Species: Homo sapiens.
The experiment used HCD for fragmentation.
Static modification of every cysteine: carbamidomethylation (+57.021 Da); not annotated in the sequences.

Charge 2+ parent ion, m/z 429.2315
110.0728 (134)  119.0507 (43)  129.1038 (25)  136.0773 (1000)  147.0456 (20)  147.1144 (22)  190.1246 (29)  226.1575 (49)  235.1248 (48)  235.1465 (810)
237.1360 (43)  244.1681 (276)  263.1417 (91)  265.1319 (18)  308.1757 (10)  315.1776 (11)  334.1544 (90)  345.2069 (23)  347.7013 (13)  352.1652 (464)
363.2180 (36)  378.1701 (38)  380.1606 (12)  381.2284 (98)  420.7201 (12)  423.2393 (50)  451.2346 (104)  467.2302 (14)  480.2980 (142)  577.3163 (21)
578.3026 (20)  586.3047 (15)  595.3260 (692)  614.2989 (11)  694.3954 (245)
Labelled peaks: 110.07 [immonium H], 129.10 [y1-18], 136.08 [immonium Y], 147.11 [y1], 226.16 [y2-18], 235.15 [a2], 237.14 [int VH], 244.17 [y2], 263.14 [b2], 347.70 [y6^2], 352.17 [int DVH], 363.22 [y3-18], 378.17 [b3], 381.23 [y3], 420.72 [precursor-17^2], 451.23 [int VDVH], 480.30 [y4], 577.32 [y5-18], 578.30 [y5-17], 586.30 [a5], 595.33 [y5], 614.30 [b5], 694.40 [y6]
Putative peptide: YVDVHPK (99%)
Modifications: none
Chemical formula: C40H60N10O11
Monoisotopic mass: 856.4443 Da
Protein: Fc receptor-like protein 4 (FCRL4, Q96PJ5)
Neutral mass: 856.448 Da
Residues the ladder does not order: none